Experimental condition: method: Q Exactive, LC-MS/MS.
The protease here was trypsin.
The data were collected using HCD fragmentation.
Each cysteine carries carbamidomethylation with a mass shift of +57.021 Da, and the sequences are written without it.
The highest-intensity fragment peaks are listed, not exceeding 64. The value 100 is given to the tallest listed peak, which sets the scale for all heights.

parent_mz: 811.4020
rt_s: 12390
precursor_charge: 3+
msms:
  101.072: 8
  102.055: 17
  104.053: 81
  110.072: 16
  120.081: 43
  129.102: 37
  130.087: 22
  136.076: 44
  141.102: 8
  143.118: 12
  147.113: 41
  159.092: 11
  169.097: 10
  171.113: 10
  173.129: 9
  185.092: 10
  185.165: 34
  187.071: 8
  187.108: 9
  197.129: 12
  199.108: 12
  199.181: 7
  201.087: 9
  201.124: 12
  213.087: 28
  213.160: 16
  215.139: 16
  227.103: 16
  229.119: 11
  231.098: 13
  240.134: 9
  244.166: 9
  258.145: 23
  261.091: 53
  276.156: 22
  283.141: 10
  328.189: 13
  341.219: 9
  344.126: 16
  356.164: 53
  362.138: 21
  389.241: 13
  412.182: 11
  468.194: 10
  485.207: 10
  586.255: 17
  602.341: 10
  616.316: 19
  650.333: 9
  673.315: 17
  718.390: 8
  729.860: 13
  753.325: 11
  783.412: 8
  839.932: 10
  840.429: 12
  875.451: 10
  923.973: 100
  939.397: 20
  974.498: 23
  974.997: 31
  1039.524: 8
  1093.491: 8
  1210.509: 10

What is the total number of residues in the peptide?
The peptide is 21 residues long.

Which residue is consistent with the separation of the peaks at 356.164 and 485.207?
The gap is 129.043, which matches glutamate (E), residue mass 129.043.

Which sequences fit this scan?
1) [Gln->pyro-Glu]-QLMETPANEMTPTRFAEIIEK [0.99]

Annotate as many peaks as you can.
923.973 (y16++), 104.053 (imm M), 356.164 (b3), 261.091 (int ME), 120.081 (imm F), 147.113 (y1), 129.102 (y1-H2O), 974.997 (y17++ M+1), 213.087 (int ET-H2O), 974.498 (y17++), 258.145 (y2-H2O), 130.087 (y1-NH3), 276.156 (y2), 362.138 (int MET), 586.255 (b5), 102.055 (imm E), 344.126 (int MET-H2O), 389.241 (y3), 231.098 (int ET), 199.108 (int TP), 197.129 (a2), 840.429 (y14++ M+1), 412.182 (int PANE), 171.113 (int TP-CO), 169.097 (int PA), 839.932 (y14++), 875.451 (y15++), 485.207 (b4), 283.141 (int PAN), 602.341 (y10++), 201.087 (int AE), 718.390 (y12++), 101.072 (imm Q), 141.102 (int PA-CO)